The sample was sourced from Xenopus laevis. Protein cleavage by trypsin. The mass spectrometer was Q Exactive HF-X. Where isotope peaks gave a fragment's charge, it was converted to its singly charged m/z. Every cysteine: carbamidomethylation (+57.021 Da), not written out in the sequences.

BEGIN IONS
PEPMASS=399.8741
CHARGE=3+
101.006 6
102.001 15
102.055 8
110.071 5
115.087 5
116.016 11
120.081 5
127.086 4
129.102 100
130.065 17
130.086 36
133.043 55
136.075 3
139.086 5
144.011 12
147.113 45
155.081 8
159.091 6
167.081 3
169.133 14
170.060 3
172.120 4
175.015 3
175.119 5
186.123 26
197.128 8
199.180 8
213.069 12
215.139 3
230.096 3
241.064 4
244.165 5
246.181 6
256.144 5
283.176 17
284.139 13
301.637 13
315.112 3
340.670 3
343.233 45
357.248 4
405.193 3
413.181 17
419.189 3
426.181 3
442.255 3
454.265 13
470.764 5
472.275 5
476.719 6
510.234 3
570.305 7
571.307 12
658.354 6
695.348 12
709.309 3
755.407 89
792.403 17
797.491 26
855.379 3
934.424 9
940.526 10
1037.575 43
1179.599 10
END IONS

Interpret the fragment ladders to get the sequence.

For the precursor at m/z 399.8741 in charge state 3+, the neutral mass is 1196.600 Da.

We read the y series from the C-terminus, starting from water plus a proton (19.018):
y1 147.113: +128.095 = K
y2 246.181: +99.068 = V
y3 343.233: +97.052 = P
y4 472.275: +129.042 = E
y5 658.354: +186.079 = W
y6 755.407: +97.053 = P
y8 940.526: +185.119 = possibly G + K
y9 1037.575: +97.049 = P
Subtract the last y ion from the whole peptide (MH+): 160.03 = C(+57.02)

b ladder, read from the N-terminal end, beginning with a proton (1.007):
b? 315.112: +314.105 = an unread stretch
b? 855.379: +540.267 = an unread stretch
Taking water and the last b ion from MH+ leaves 324.22 = an unread stretch

b 315.112 plus y 940.526 differs from the neutral mass plus two protons by 57.02 = G
b 315.112 plus y 755.407 differs from the neutral mass plus two protons by 128.10 = K

Matched to CPGKPWEPVK, 1196.601 Da calc.

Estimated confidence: high, 99%
Labelled peaks: {"y1": 147.113, "y2": 246.181, "y3": 343.233, "y3^2+": 172.120, "y4": 472.275, "y5": 658.354, "y6": 755.407, "y7^2+": 442.255, "y8": 940.526, "y8^2+": 470.764, "y9": 1037.575, "b3": 315.112, "b7": 855.379, "b8^2+": 476.719, "y1-18": 129.102, "y1-17": 130.086, "y4-18": 454.265, "b4-17": 426.181, "b6-17": 709.309, "b7-18^2+": 419.189, "b8-18": 934.424, "a1": 133.043, "a2": 230.096, "internal PG-28": 127.086, "internal PG": 155.081, "internal PV-28": 169.133, "internal GK": 186.123, "internal PV": 197.128, "internal PW-28": 256.144, "internal PGK": 283.176, "internal PW": 284.139, "internal PWE": 413.181, "internal PWEP": 510.234, "internal PGKPWE": 695.348, "immonium E": 102.055, "immonium W": 159.091}